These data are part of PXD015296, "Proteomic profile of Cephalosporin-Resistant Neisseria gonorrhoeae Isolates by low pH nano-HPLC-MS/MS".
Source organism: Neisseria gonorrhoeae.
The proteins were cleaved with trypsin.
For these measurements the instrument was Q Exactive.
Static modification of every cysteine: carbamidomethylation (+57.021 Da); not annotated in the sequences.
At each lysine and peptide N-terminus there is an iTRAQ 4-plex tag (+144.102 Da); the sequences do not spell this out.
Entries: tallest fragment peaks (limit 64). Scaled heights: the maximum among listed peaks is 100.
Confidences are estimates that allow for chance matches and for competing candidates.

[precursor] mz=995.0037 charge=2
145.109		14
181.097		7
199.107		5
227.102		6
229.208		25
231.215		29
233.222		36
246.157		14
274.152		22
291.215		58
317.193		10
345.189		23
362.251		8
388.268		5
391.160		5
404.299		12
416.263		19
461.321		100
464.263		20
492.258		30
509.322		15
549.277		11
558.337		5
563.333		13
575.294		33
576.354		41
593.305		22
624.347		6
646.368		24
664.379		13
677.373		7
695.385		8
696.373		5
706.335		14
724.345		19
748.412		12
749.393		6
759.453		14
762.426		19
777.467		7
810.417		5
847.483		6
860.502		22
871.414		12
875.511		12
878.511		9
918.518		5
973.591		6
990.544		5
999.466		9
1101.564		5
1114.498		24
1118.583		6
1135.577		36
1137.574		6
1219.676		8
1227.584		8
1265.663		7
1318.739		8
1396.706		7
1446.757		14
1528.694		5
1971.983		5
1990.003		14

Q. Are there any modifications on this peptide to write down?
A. Yes, as follows: deamidation on N11.

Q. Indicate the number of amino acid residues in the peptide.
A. Length: 14 residues.

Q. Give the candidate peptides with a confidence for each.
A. {"EAFTMFQDLWN[+0.9840]GIK": 0.99}

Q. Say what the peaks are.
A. 461.32 (y3+); 291.22 (y1+); 575.29 (b4-H2O+); 492.26 (b3+); 1114.50 (b8+); 345.19 (b2+); 593.31 (b4+); 274.15 (b1+); 464.26 (a3+); 762.43 (y5+); 724.35 (b5+); 706.34 (b5-H2O+); 246.16 (a1+); 145.11 (cleaved tag); 875.51 (y6+); 871.41 (b6+); 404.30 (y2+); 317.19 (a2+); 999.47 (b7+); 1227.58 (b9+); 1396.71 (y10+); 1265.66 (y9+); 1528.69 (b11+); 990.54 (y7+); 391.16 (internal-FQD); 1101.56 (y8-NH3+); 558.34 (y4-H2O+)

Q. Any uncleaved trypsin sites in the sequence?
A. Zero missed sites.

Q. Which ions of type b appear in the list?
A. b1, b2, b3, b4, b5, b6, b7, b8, b9 and b11.